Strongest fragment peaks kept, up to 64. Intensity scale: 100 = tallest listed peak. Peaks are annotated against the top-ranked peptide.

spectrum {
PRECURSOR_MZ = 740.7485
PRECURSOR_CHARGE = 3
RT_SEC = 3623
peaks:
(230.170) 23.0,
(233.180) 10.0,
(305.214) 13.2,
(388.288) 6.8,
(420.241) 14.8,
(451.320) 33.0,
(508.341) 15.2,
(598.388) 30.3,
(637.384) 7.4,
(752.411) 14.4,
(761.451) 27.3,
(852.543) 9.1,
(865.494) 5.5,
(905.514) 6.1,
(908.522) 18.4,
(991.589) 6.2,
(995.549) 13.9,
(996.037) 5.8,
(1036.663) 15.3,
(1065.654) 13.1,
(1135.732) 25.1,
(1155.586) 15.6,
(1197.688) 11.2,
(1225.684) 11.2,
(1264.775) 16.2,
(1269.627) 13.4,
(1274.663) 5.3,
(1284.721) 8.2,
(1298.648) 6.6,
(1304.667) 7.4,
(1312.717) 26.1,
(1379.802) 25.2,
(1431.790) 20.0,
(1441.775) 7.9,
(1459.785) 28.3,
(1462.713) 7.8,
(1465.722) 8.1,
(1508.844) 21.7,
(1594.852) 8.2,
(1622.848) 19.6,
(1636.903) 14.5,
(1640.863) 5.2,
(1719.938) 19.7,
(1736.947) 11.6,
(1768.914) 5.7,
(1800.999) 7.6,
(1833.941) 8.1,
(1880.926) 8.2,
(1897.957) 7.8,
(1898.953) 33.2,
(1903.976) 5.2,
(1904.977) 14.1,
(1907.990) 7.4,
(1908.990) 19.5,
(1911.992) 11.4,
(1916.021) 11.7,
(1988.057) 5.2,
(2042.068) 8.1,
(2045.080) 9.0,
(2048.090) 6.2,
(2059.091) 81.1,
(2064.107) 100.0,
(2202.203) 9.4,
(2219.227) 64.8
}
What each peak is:
ion	m/z
cleaved tag	305.214
b1	420.241
y1	451.320
y2	598.388
y3	761.451
b2	852.543
y4	908.522
y5	995.549
b4	1065.654
y6	1155.586
a5	1197.688
b5	1225.684
y7	1269.627
a6	1284.721
b6	1312.717
a7	1431.790
b7-H2O	1441.775
b7	1459.785
a8	1594.852
b8	1622.848
y9	1800.999
Candidate: [TMTpro]-DK[TMTpro]VNC[Carbamidomethyl]SFYFK[TMTpro] (99%)
PTMs: a TMTpro tag on the N-terminus, a TMTpro tag on K2, carbamidomethylation on C5 and a TMTpro tag on K10; Formula: C84[13C]21H161N17[15N]6O26S; Cleavages seen: 9 of 9; Order not shown by the fragments: none

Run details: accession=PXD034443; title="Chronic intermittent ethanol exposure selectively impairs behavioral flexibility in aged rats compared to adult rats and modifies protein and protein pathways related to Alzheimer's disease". This one is from Rattus norvegicus. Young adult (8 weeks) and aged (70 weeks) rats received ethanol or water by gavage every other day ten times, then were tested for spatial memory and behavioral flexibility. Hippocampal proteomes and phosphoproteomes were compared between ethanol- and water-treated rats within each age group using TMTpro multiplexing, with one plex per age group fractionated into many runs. Conditions of this sample: material: hippocampus; time: young adult (8 weeks old at start); tmt mix: ethanol gavage and water gavage rats; fraction: 15. Peptides were produced with trypsin as the protease. Tandem mass spectra were obtained on Q Exactive HF.